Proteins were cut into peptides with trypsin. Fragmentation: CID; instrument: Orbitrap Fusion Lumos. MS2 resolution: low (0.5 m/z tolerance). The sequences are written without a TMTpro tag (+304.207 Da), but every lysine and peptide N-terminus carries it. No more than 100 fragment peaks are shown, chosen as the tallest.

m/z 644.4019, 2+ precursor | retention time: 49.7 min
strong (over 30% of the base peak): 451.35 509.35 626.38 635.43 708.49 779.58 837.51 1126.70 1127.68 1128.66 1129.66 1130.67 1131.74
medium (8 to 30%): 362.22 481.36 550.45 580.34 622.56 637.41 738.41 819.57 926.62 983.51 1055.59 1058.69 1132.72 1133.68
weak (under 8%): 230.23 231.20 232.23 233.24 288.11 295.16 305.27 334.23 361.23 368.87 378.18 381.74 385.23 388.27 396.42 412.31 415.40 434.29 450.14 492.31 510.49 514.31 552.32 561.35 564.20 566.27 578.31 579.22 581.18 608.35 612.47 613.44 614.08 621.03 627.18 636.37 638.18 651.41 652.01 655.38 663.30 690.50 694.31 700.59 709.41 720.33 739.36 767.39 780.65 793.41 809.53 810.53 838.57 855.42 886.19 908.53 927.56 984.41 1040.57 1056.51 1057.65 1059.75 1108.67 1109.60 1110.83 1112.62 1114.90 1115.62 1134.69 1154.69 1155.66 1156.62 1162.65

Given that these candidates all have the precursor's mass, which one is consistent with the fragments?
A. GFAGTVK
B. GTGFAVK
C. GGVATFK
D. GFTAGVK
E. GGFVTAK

A, sequence GFAGTVK.

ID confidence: secure, 99%
Peak annotations:
a1 334.23
b1 362.22
y1 451.35
a2 481.36
b2 509.35
b2 isotope 510.49
y2 550.45
a3 552.32
b3 580.34
b3 isotope 581.18
precursor-H2O^2 635.43
b4 637.41
y3 651.41
y4-H2O 690.50
y4 708.49
y4 isotope 709.41
b5 738.41
b5 isotope 739.36
y5 779.58
y5 isotope 780.65
a6 809.53
b6-H2O 819.57
b6 837.51
b6 isotope 838.57
y6-H2O 908.53
y6 926.62
y6 isotope 927.56